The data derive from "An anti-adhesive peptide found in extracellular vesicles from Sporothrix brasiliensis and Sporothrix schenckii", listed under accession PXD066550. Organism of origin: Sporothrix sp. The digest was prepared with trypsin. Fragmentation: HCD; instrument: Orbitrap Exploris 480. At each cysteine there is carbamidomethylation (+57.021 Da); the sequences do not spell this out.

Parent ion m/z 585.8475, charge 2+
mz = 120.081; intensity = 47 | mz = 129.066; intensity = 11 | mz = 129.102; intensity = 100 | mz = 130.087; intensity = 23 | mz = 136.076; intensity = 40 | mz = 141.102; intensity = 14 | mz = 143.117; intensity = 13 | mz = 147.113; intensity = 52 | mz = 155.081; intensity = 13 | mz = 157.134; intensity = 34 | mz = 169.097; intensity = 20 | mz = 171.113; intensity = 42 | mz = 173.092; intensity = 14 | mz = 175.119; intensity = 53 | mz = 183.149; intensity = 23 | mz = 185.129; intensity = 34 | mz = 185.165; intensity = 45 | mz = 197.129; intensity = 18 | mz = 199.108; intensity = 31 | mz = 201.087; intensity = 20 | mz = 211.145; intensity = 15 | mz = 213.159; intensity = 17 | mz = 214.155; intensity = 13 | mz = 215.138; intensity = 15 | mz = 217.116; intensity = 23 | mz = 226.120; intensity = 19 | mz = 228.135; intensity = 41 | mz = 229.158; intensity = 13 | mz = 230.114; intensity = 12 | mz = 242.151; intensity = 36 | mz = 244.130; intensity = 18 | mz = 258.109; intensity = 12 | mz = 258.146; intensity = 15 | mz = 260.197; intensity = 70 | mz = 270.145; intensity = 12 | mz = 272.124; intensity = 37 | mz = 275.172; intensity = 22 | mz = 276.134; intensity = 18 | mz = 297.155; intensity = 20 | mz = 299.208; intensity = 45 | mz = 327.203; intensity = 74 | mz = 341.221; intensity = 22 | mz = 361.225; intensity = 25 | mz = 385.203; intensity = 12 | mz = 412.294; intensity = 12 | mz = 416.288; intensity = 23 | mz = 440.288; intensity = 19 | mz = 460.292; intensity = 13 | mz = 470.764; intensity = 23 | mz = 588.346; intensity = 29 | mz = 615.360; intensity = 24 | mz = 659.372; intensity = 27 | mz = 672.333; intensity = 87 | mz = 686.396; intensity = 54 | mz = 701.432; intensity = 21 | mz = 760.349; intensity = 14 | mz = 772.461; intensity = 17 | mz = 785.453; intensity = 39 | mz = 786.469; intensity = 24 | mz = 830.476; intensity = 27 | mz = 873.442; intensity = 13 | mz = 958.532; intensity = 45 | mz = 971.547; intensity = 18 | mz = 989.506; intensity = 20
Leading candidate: LVQELQTIAR, probability 99%
Modifications: none
Molecular formula: C51H91N15O16
Monoisotopic mass: 1169.6768 Da
Mass error: +3.1 ppm
Matched intensity: 16%
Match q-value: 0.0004
From protein: Glycoside hydrolase family 3 N-terminal domain-containing protein (SEUCBS140593_003341, A0ABP0BE30)
Residues: 65-74
Order not fixed by the main ion series: L1-V2, T7-A9
Peaks accounted for:
mz = 120.081; intensity = 47; assignment = ? | mz = 129.066; intensity = 11; assignment = ? | mz = 129.102; intensity = 100; assignment = ? | mz = 130.087; intensity = 23; assignment = ? | mz = 136.076; intensity = 40; assignment = ? | mz = 141.102; intensity = 14; assignment = ? | mz = 143.117; intensity = 13; assignment = ? | mz = 147.113; intensity = 52; assignment = ? | mz = 155.081; intensity = 13; assignment = ? | mz = 157.134; intensity = 34; assignment = ? | mz = 169.097; intensity = 20; assignment = ? | mz = 171.113; intensity = 42; assignment = ? | mz = 173.092; intensity = 14; assignment = ? | mz = 175.119; intensity = 53; assignment = y1 | mz = 183.149; intensity = 23; assignment = ? | mz = 185.129; intensity = 34; assignment = ? | mz = 185.165; intensity = 45; assignment = a2 | mz = 197.129; intensity = 18; assignment = ? | mz = 199.108; intensity = 31; assignment = ? | mz = 201.087; intensity = 20; assignment = ? | mz = 211.145; intensity = 15; assignment = ? | mz = 213.159; intensity = 17; assignment = b2 | mz = 214.155; intensity = 13; assignment = ? | mz = 215.138; intensity = 15; assignment = ? | mz = 217.116; intensity = 23; assignment = ? | mz = 226.120; intensity = 19; assignment = ? | mz = 228.135; intensity = 41; assignment = ? | mz = 229.158; intensity = 13; assignment = ? | mz = 230.114; intensity = 12; assignment = ? | mz = 242.151; intensity = 36; assignment = ? | mz = 244.130; intensity = 18; assignment = ? | mz = 258.109; intensity = 12; assignment = ? | mz = 258.146; intensity = 15; assignment = ? | mz = 260.197; intensity = 70; assignment = ? | mz = 270.145; intensity = 12; assignment = ? | mz = 272.124; intensity = 37; assignment = ? | mz = 275.172; intensity = 22; assignment = ? | mz = 276.134; intensity = 18; assignment = ? | mz = 297.155; intensity = 20; assignment = ? | mz = 299.208; intensity = 45; assignment = ? | mz = 327.203; intensity = 74; assignment = ? | mz = 341.221; intensity = 22; assignment = b3 | mz = 361.225; intensity = 25; assignment = ? | mz = 385.203; intensity = 12; assignment = ? | mz = 412.294; intensity = 12; assignment = ? | mz = 416.288; intensity = 23; assignment = ? | mz = 440.288; intensity = 19; assignment = ? | mz = 460.292; intensity = 13; assignment = y4 | mz = 470.764; intensity = 23; assignment = y8-H2O^2 | mz = 588.346; intensity = 29; assignment = y5 | mz = 615.360; intensity = 24; assignment = ? | mz = 659.372; intensity = 27; assignment = ? | mz = 672.333; intensity = 87; assignment = ? | mz = 686.396; intensity = 54; assignment = ? | mz = 701.432; intensity = 21; assignment = y6 | mz = 760.349; intensity = 14; assignment = ? | mz = 772.461; intensity = 17; assignment = ? | mz = 785.453; intensity = 39; assignment = ? | mz = 786.469; intensity = 24; assignment = ? | mz = 830.476; intensity = 27; assignment = y7 | mz = 873.442; intensity = 13; assignment = ? | mz = 958.532; intensity = 45; assignment = y8 | mz = 971.547; intensity = 18; assignment = ? | mz = 989.506; intensity = 20; assignment = ?